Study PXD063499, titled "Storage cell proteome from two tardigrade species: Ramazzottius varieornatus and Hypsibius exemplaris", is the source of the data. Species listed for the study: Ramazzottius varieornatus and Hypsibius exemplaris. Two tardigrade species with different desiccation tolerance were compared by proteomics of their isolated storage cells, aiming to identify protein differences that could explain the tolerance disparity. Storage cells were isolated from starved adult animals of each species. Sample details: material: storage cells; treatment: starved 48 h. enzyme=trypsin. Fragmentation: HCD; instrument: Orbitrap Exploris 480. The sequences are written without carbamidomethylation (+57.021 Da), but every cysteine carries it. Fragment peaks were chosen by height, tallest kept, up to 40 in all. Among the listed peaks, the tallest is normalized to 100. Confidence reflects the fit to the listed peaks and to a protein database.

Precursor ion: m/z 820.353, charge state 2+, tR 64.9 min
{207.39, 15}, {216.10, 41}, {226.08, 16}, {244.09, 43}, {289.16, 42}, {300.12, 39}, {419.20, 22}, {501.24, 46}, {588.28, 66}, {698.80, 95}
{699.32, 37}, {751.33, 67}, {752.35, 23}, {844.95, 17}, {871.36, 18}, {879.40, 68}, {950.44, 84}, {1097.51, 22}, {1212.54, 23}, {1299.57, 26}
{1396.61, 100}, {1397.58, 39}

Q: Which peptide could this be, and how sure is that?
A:
1) NEPSDFAQYSPDGGR: very strong

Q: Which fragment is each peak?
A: 216.10 (a2) | 226.08 (b2-H2O) | 244.09 (b2) | 289.16 (y3) | 300.12 (PSD internal) | 501.24 (y5) | 588.28 (y6) | 698.80 (y13++) | 751.33 (y7) | 871.36 (b8-H2O) | 879.40 (y8) | 950.44 (y9) | 1097.51 (y10) | 1212.54 (y11) | 1299.57 (y12) | 1396.61 (y13)

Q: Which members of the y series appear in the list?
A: y3, y5, y6, y7, y8, y9, y10, y11, y12 and y13.

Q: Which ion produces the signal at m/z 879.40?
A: m/z 879.40 represents y8, namely the last 8 residues (QYSPDGGR), charge 1+.